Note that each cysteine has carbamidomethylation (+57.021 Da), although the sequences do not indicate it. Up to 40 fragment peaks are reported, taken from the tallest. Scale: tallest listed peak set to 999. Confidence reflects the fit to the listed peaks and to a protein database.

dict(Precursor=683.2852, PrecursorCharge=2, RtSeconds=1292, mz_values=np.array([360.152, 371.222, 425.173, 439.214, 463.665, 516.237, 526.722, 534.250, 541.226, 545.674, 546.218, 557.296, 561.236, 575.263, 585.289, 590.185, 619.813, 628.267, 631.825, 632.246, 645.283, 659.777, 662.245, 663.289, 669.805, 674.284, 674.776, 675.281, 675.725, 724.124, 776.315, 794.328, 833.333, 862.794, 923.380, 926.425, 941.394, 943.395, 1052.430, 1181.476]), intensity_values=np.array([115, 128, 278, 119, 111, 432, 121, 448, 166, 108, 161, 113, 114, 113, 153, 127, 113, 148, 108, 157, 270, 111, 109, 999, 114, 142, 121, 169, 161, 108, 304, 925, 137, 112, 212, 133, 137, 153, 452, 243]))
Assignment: GGAE(-18.01)QFMEETER [speculative]
Annotated peaks: 425.17 -> b5 | 516.24 -> y4-H2O | 526.72 -> y8-NH3 2+ | 534.25 -> y4 | 645.28 -> y5-H2O | 663.29 -> y5 | 674.28 -> prec-H2O 2+ | 674.78 -> prec-NH3 2+ | 675.28 -> prec-NH3 2+ M+1 | 776.32 -> y6-H2O | 794.33 -> y6 | 923.38 -> y7-H2O | 941.39 -> y7 | 1052.43 -> y8-NH3

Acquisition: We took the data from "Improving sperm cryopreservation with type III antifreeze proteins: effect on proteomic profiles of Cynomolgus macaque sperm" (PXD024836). Sample details: organism: Macaca fascicularis; material: sperm. The protein sample was treated with trypsin for digestion. Acquired on timsTOF Pro.